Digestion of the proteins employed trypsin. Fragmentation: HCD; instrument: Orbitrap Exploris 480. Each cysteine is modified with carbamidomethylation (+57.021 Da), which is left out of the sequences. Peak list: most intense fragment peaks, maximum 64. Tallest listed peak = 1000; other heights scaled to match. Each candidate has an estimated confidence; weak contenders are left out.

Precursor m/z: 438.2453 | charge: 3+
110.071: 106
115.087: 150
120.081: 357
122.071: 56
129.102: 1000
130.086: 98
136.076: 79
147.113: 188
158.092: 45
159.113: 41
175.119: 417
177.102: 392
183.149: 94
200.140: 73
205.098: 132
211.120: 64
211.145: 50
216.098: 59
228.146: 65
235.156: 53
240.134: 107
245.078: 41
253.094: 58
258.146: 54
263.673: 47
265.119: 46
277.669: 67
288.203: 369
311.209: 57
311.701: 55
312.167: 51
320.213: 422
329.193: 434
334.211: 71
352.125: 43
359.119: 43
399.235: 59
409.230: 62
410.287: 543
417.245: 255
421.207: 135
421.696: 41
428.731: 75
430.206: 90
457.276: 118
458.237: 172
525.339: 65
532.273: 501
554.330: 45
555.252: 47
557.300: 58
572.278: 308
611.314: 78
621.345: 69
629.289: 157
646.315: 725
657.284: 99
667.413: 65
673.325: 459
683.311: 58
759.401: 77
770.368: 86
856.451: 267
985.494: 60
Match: AKKEPLNDELR
Confidence in the match: confident, 99%
Formula: C56H97N17O19 | Calculated monoisotopic mass: 1311.7147 Da | Mass error: -0.5 ppm | Intensity explained: 36% | Backbone bonds with an ion: 10 of 10 | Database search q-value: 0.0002 | Order not shown by the fragments: none
Peak labels: 158.09 is y(1)-NH3; 175.12 is y(1); 200.14 is b(2); 277.67 is b(5)^2+; 288.20 is y(2); 311.21 is b(3)-NH3; 334.21 is b(6)^2+; 359.12 is internal NDE; 399.24 is y(3)-H2O; 417.25 is y(3); 428.73 is y(7)^2+; 457.28 is b(4); 532.27 is y(4); 554.33 is b(5); 557.30 is y(9)^2+; 621.35 is y(10)^2+; 629.29 is y(5)-NH3; 646.32 is y(5); 667.41 is b(6); 759.40 is y(6); 856.45 is y(7); 985.49 is y(8)
Probably mixed in: GFTNEPGR (2+, m/z 439.21): 205.10 is b(2); 329.19 is y(3); 458.24 is y(4); 572.28 is y(5); 673.33 is y(6)